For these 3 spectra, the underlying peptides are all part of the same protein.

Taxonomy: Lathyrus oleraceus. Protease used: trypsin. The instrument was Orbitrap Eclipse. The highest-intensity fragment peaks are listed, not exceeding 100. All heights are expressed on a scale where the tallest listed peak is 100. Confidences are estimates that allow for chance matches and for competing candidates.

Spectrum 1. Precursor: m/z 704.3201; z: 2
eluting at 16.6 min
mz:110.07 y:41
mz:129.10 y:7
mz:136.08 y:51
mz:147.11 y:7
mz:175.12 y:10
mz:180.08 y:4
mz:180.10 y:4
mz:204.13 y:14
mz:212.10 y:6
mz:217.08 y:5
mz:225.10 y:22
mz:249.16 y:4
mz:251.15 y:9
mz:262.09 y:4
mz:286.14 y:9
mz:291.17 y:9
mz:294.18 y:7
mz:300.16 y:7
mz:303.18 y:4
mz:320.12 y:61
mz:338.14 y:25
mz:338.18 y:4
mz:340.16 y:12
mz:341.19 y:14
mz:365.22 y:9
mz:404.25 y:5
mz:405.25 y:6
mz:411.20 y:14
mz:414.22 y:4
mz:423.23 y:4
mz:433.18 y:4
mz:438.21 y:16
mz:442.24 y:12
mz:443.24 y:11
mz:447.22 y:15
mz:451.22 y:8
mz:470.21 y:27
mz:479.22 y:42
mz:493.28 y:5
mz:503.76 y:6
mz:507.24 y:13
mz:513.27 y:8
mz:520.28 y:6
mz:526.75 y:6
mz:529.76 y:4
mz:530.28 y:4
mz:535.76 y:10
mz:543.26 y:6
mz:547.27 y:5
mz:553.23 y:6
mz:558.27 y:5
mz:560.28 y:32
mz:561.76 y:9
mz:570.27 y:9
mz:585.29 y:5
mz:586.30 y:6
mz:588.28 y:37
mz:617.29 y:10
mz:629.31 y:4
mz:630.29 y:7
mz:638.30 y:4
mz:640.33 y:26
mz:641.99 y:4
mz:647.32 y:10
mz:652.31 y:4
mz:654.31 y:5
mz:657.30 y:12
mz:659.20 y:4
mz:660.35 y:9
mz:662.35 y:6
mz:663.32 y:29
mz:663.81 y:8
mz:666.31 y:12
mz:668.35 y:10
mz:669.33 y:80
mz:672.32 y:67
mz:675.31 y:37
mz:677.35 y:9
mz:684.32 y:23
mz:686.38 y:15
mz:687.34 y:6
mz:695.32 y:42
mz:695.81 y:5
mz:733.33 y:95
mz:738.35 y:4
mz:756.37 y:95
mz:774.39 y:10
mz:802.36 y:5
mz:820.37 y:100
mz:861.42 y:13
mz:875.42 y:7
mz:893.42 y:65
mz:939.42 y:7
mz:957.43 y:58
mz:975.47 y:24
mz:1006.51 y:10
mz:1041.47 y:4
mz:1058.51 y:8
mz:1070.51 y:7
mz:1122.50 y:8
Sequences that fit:
  SSYLHSPEGM[+15.9949]QR (prob. 0.99)
Peak identities:
- Imm-H, 110.07
- Imm-Y, 136.08
- y(1), 175.12
- internal HS, 225.10
- internal LH, 251.15
- y(2), 303.18
- b(3)-H2O, 320.12
- b(3), 338.14
- internal LHS, 338.18
- internal YLH, 414.22
- a(4), 423.23
- y(4)-CH4SO, 443.24
- y(8)-CH4SO^2, 447.22
- b(4), 451.22
- y(8)-H2O^2, 470.21
- y(8)^2, 479.22
- y(9)-CH4SO^2, 503.76
- y(4), 507.24
- y(9)-H2O^2, 526.75
- y(9)^2, 535.76
- b(10)^2, 553.23
- a(5), 560.28
- b(5)-H2O, 570.27
- y(10)-CH4SO^2, 585.29
- b(5), 588.28
- y(10)^2, 617.29
- a(6), 647.32
- b(6)-H2O, 657.30
- y(6)-CH4SO, 669.33
- parent-CH4SO^2, 672.32
- b(6), 675.31
- parent-H2O^2, 695.32
- parent-NH3^2, 695.81
- y(6), 733.33
- y(7)-CH4SO, 756.37
- y(7)-H2O, 802.36
- y(7), 820.37
- y(8)-CH4SO, 893.42
- y(8)-H2O, 939.42
- y(8), 957.43
- y(9)-CH4SO, 1006.51
- b(10)-CH4SO, 1041.47
- y(9), 1070.51

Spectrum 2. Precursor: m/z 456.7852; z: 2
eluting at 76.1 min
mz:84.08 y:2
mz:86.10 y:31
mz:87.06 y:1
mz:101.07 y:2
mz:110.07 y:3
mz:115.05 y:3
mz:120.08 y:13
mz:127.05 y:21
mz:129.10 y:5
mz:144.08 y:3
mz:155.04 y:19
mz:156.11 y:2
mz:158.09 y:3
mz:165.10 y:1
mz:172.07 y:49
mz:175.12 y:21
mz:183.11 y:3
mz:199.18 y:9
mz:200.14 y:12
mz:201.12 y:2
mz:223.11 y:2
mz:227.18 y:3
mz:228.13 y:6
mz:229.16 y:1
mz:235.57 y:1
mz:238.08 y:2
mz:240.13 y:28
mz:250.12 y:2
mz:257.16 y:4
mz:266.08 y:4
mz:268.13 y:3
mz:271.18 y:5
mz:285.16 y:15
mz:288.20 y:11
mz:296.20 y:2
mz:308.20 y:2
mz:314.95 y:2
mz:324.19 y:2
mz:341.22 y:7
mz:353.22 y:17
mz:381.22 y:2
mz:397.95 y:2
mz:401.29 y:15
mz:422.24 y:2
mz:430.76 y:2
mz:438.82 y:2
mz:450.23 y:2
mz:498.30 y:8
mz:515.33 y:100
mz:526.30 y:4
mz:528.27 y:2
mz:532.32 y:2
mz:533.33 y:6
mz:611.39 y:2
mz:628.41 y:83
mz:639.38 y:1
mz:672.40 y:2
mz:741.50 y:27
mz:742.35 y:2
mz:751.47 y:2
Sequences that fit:
  GNLLNILR (prob. 0.99)
Peak identities:
- Imm-L/I, 86.10
- Imm-N, 87.06
- a(2), 144.08
- b(2)-NH3, 155.04
- y(1)-NH3, 158.09
- b(2), 172.07
- y(1), 175.12
- internal LL-CO, 199.18
- internal NL-CO, 200.14
- internal LL, 227.18
- internal NL, 228.13
- a(3), 257.16
- b(3)-NH3, 268.13
- y(2)-NH3, 271.18
- b(3), 285.16
- y(2), 288.20
- internal NLL, 341.22
- y(3), 401.29
- y(4)-NH3, 498.30
- y(4), 515.33
- y(5)-NH3, 611.39
- y(5), 628.41
- y(6), 741.50

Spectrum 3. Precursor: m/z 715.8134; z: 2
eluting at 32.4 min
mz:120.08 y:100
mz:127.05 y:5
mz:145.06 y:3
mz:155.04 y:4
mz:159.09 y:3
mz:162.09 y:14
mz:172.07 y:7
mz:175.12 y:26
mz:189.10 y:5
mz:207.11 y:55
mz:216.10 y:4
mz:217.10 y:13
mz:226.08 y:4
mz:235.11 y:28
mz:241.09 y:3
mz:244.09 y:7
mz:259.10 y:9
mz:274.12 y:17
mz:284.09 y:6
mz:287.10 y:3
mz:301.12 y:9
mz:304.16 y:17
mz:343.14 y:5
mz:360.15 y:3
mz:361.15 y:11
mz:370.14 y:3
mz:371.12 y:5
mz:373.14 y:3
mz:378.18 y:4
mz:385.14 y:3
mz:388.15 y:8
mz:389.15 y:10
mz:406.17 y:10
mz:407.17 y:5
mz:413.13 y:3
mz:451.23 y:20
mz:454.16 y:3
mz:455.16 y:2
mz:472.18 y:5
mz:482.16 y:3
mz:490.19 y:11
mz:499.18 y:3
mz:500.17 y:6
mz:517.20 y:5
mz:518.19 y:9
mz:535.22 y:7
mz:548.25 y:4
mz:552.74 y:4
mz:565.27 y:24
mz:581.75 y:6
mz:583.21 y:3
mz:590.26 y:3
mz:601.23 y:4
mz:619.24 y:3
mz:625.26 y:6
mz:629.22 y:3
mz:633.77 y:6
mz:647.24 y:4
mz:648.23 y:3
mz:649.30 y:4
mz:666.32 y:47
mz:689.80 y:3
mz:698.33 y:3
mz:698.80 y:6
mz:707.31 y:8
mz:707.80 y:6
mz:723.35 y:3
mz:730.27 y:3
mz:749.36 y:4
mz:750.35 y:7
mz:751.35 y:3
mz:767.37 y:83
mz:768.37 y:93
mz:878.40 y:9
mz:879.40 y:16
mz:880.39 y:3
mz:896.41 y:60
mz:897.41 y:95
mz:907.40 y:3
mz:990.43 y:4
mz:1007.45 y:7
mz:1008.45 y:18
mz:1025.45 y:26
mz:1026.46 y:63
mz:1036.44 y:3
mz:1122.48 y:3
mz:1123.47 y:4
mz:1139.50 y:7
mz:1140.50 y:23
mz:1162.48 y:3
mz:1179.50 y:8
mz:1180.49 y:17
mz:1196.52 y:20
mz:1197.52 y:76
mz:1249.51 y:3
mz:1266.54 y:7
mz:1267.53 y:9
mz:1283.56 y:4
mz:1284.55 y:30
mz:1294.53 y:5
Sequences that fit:
  FSGNEETTNFER (prob. 0.99)
Peak identities:
- Imm-F, 120.08
- internal SG-H2O, 127.05
- internal SG, 145.06
- internal GN, 172.07
- y(1), 175.12
- a(2), 207.11
- internal TN, 216.10
- b(2)-H2O, 217.10
- internal NE-H2O, 226.08
- b(2), 235.11
- internal NE, 244.09
- internal SGN, 259.10
- b(3)-H2O, 274.12
- internal GNE, 301.12
- y(2), 304.16
- internal NEE, 373.14
- a(4), 378.18
- internal SGNE, 388.15
- b(4)-NH3, 389.15
- b(4), 406.17
- y(3), 451.23
- b(5)-NH3, 518.19
- b(5), 535.22
- y(4)-NH3, 548.25
- y(4), 565.27
- y(11)-NH3^2, 633.77
- y(5), 666.32
- y(6)-H2O, 749.36
- y(6), 767.37
- y(7)-H2O, 878.40
- y(7), 896.41
- y(8)-H2O, 1007.45
- y(8), 1025.45
- y(9), 1139.50
- y(10), 1196.52
- y(11)-NH3, 1266.54
- y(11), 1283.56

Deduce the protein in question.
Mitochondrial adenine nucleotide transporter BTL3 (KIW84_054018, A0A9D4WUH5, Pisum sativum).

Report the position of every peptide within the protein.
GNLLNILR (186-193), FSGNEETTNFER (215-226), SSYLHSPEGMQR (305-316).

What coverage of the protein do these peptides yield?
32 of 424 amino acid residues (8%).